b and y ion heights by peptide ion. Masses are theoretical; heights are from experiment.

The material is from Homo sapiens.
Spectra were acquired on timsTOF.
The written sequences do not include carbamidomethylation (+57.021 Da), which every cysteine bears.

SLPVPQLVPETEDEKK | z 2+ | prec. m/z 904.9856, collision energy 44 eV
298.1761 67 b3
397.2445 72 b4
519.2773 42 y4
622.3559 86 b6
749.3676 89 y6
834.5084 81 b8
878.4102 100 y7
975.4630 72 y8
1074.5314 51 y9
1412.7268 88 y12

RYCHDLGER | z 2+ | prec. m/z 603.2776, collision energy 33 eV
320.1717 4 b2
361.1830 15 y3
474.2671 100 y4
480.2024 11 b3
589.2940 34 y5
617.2613 38 b4
726.3529 7 y6
732.2882 47 b5
845.3723 21 b6
886.3836 24 y7
902.3937 9 b7
1031.4364 17 b8
1049.4469 7 y8

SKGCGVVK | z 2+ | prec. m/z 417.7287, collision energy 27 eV
345.2496 41 y3
402.2711 18 y4
490.2079 42 b5
562.3018 25 y5
589.2762 22 b6
619.3232 100 y6
747.4182 17 y7

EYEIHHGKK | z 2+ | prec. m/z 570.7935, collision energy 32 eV
422.1558 59 b3
469.2881 100 y4
535.2399 84 b4
606.3470 54 y5
719.4311 55 y6
848.4737 80 y7

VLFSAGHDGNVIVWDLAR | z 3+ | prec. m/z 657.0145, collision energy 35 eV
213.1598 36 b2
359.2401 27 y3
360.2282 10 b3
474.2671 41 y4
549.2723 24 b11++
660.3464 48 y5
697.8624 29 y12++
726.3731 25 y13++
759.4148 100 y6
761.8917 49 y14++
805.4077 44 y15++
805.9017 19 b15++
872.4988 10 y7
878.9419 67 y16++
884.4261 25 b9
935.4839 14 y17++
998.4690 70 b10
1085.6102 4 y9
1097.5375 34 b11
1142.6317 39 y10
1210.6215 17 b12
1257.6586 14 y11
1309.6899 16 b13

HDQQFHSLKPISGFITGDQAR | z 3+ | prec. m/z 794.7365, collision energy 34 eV
374.2146 39 y3
546.2631 100 y5
561.2780 97 b9++
647.3107 69 y6
656.2787 61 b5
666.3464 59 b11++
760.3948 38 y7
793.3376 43 b6
964.4847 53 y9
1121.5487 19 b9
1261.6536 61 y12

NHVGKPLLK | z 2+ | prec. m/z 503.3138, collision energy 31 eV
252.1091 8 b2
260.1969 36 y2
351.1775 32 b3
408.1990 26 b4
470.3337 46 y4
536.2939 34 b5
598.4286 45 y5
655.4501 86 y6
754.5186 100 y7

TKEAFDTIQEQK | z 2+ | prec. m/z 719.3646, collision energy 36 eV
275.1714 41 y2
359.1925 34 b3
404.2140 63 y3
532.2726 47 y4
577.2980 60 b5
645.3566 100 y5
692.3250 39 b6
746.4043 40 y6
793.3727 29 b7
861.4312 49 y7
906.4567 24 b8
1008.4996 68 y8
1079.5367 32 y9
1163.5579 26 b10
1208.5793 29 y10

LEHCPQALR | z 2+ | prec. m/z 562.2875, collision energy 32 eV
288.2030 53 y2
380.1928 67 b3
540.2235 32 b4
584.3515 93 y5
744.3821 54 y6
881.4410 100 y7
1010.4836 17 y8